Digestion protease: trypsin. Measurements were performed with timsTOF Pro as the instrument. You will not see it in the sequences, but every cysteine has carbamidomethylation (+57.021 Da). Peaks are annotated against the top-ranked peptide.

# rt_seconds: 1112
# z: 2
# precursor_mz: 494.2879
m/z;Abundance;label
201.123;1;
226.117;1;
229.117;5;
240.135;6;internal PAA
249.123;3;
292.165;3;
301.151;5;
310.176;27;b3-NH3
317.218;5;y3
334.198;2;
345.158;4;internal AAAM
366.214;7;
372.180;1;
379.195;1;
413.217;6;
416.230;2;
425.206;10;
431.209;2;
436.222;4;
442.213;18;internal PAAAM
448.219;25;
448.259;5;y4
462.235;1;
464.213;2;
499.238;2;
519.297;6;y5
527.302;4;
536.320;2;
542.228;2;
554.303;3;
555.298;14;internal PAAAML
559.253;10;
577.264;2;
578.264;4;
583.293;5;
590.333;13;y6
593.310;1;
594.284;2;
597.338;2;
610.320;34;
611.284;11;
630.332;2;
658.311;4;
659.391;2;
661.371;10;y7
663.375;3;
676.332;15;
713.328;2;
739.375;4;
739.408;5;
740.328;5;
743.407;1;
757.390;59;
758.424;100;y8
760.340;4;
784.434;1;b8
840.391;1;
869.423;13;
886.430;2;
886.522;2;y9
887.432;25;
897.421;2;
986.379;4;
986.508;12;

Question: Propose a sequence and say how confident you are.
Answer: TKPAAAMLGK (very strong, 99%)
Probably co-isolated: VEFGKDYK, charge 2, m/z 493.25; its peaks: 229.117 b2, 425.206 y3, 610.320 y5, 676.332 b6, 757.390 y6, 886.430 y7